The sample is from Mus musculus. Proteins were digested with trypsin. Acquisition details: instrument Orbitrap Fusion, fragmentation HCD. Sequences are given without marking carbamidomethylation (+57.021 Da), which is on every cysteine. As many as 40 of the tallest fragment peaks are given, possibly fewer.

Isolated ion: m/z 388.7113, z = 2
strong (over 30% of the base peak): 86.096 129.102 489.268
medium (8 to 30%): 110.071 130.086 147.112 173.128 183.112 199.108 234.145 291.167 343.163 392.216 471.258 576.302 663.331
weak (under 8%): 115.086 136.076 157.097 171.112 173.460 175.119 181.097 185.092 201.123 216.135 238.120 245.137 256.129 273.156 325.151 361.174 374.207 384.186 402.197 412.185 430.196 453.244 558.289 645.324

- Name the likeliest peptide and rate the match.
  ISSPTGSK [very strong]

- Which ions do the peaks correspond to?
  86.096 = Imm-L/I, 129.102 = y1-H2O, 130.086 = y1-NH3, 147.112 = y1, 157.097 = internal-SP-CO, 171.112 = internal-PT-CO, 173.128 = a2, 181.097 = internal-PT-H2O, 183.112 = b2-H2O, 185.092 = internal-SP, 199.108 = internal-PT, 201.123 = b2, 216.135 = y2-H2O, 234.145 = y2, 238.120 = internal-PTG-H2O, 245.137 = y5^2+, 256.129 = internal-PTG, 273.156 = y3-H2O, 291.167 = y3, 343.163 = internal-SPTG, 374.207 = y4-H2O, 392.216 = y4, 471.258 = y5-H2O, 489.268 = y5, 558.289 = y6-H2O, 576.302 = y6, 645.324 = y7-H2O, 663.331 = y7

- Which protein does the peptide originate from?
  Prohibitin-2 (Phb2, O35129), residues 90 to 97.

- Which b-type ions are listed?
  b2.

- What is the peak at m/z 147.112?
  Peak at m/z 147.112, assigned y1: the last residue (K), charge 1+.